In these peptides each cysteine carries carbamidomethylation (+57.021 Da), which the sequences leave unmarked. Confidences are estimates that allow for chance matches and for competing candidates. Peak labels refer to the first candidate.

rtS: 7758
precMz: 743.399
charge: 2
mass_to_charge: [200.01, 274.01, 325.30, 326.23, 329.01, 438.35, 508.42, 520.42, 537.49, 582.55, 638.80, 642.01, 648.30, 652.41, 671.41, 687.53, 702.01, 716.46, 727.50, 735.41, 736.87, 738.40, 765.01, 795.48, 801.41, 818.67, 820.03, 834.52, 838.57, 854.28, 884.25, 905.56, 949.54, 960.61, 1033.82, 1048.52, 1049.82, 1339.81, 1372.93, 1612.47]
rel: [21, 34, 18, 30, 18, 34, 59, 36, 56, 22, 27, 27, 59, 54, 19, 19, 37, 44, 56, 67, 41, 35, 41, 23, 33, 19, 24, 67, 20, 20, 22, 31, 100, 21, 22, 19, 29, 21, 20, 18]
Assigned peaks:
mz,ion
648.30,y6
834.52,y7 +W
949.54,y8 +D
1048.52,y9 +V
638.80,y11²⁺ +NL
1372.93,y12 +P
325.30,b3 +IPN
438.35,b4 +L
537.49,b5 +V
652.41,b6 +D
838.57,b7 +W
520.42,b5-NH3
Top hit: IPNLVDWSTGEVR
Confidence: 0.99
Mods: none
Molecular formula: C66H104N18O21
Theoretical neutral mass: 1484.7623 Da
Matched intensity: 37%
Source protein: DUF35 (dnl_23970, A0A975B764)
Position in protein: 11-23
Order not shown by the fragments: S8-R13

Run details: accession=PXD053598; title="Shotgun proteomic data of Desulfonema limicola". In terms of species, the sample is from Desulfonema limicola str. Jadebusen. Cell pellets lysed in urea/thiourea buffer, reduced, alkylated, trypsin in-solution digest; 1 µg peptides on nanoRSLC trap plus 25 cm C18 column, 240-min gradient, captive spray ESI positive, amaZon speed ETD ion trap, top-20 MS/MS. Experimental condition: strain: Jadebusen; material: cells; extract: whole-cell urea/thiourea lysate, tryptic in-solution digest (shotgun). Protease used: trypsin. MS instrument: Bruker Daltonics amaZon series. Fragment m/z values are accurate only to about 0.5.